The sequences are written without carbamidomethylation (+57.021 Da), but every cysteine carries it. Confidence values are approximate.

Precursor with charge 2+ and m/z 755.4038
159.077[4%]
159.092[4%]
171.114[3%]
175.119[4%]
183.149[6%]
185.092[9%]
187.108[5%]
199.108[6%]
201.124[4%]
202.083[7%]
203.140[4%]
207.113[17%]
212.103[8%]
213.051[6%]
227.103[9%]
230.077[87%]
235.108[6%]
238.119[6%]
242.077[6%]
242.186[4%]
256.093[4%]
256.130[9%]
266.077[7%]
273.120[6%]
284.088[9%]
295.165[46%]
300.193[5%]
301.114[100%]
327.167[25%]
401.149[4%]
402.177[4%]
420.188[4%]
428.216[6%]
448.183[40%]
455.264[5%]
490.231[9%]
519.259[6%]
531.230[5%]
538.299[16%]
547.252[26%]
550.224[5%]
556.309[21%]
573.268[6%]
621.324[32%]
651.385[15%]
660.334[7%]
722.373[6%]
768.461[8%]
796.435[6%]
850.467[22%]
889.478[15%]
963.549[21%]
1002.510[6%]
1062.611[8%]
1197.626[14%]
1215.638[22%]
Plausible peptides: {"NDAFVLKTPSAAYL": "almost certain"}
Modifications: none
Calculated monoisotopic mass: 1508.7875 Da
Neutral mass: 1508.793 Da
Stretches of unproven order: N1-D2, P9-A12, Y13-L14
Fragment assignments: 301.114 [b3] | 230.077 [b2] | 295.165 [y2] | 448.183 [b4] | 621.324 [y6] | 547.252 [b5] | 327.167 [PSAA internal] | 1215.638 [b12] | 850.467 [y8] | 963.549 [y9] | 207.113 [AY-CO internal] | 889.478 [b8] | 1197.626 [b12-H2O] | 256.130 [PSA internal] | 490.231 [PSAAY internal] | 185.092 [PS internal] | 284.088 [b3-NH3] | 1062.611 [y10] | 202.083 [a2] | 660.334 [b6] | 213.051 [b2-NH3] | 199.108 [TP internal] | 273.120 [a3] | 722.373 [y7] | 238.119 [PSA-H2O internal] | 519.259 [a5] | 235.108 [AY internal] | 242.186 [LK internal] | 420.188 [a4] | 159.077 [SA internal] | 171.114 [TP-CO internal]

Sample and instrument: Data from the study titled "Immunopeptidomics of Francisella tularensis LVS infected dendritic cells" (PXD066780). Protease digestion: not performed. The measurements were made on Q Exactive.